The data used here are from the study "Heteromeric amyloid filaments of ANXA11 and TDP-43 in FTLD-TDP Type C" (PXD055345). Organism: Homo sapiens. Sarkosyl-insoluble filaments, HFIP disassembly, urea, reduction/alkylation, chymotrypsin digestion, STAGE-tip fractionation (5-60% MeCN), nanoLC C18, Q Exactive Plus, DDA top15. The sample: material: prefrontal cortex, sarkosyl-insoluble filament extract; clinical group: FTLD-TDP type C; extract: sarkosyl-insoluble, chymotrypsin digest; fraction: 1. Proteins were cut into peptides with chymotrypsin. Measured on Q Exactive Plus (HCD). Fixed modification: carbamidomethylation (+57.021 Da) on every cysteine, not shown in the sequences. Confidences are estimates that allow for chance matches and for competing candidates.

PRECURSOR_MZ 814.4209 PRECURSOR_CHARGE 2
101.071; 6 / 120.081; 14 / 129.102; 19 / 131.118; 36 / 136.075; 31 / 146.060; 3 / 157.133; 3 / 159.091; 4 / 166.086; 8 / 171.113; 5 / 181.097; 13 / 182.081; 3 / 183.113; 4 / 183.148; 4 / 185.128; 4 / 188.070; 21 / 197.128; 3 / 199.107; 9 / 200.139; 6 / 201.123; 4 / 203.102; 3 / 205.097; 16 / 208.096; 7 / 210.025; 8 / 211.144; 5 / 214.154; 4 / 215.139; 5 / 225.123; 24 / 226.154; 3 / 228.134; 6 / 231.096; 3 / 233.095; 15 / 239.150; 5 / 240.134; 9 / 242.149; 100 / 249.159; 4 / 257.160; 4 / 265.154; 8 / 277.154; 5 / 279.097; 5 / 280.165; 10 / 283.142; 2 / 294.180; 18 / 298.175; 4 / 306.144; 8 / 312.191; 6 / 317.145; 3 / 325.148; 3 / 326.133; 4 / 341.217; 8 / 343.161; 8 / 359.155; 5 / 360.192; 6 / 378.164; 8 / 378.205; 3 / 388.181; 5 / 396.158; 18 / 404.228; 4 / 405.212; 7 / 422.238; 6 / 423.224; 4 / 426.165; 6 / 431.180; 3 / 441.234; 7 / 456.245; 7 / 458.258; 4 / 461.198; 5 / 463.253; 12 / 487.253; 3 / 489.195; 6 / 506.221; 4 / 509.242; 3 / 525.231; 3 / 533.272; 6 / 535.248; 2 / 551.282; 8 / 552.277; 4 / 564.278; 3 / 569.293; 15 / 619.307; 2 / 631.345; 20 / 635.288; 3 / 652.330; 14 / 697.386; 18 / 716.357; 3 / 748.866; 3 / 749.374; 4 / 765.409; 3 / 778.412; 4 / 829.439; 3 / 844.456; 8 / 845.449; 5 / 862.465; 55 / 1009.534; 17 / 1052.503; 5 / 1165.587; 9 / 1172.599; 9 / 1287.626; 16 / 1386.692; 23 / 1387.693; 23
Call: IQVDYFPLTEQKF - confident
Formula: C78H114N16O22; Bond coverage: 11 of 12; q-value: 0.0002; Source protein: Contactin-associated protein 1 (CNTNAP1, P78357); Measured neutral mass: 1626.827 Da; Residues the ladder does not order: I1-Q2
Peaks accounted for:
Q immonium: 101.07
F immonium: 120.08
Y immonium: 136.08
y1: 166.09
internal-PL-CO: 183.15
internal-LT-H2O: 197.13
internal-QV-CO: 200.14
internal-TE-CO: 203.10
internal-PL: 211.14
a2: 214.15
internal-LT: 215.14
b2-NH3: 225.12
internal-QV: 228.13
internal-TE: 231.10
b2: 242.15
internal-QK: 257.16
y2-NH3: 277.15
internal-DY: 279.10
y2: 294.18
internal-PLT: 312.19
b3: 341.22
internal-QVD: 343.16
internal-TEQ: 359.16
internal-VDY: 378.16
y3-H2O: 404.23
y3-NH3: 405.21
y3: 422.24
y7-NH3(2+): 423.22
internal-DYF: 426.17
internal-PLTE: 441.23
b4: 456.25
internal-TEQK: 487.25
internal-QVDY: 506.22
internal-VDYF: 525.23
y4-H2O: 533.27
y4: 551.28
internal-PLTEQ: 569.29
b5: 619.31
y5: 652.33
internal-PLTEQK: 697.39
y12-H2O(2+): 748.87
y12-H2O(2+) iso1: 749.37
y6: 765.41
y7-H2O: 844.46
y7: 862.47
y8: 1009.53
y9: 1172.60
y10: 1287.63
y11: 1386.69
y11 iso1: 1387.69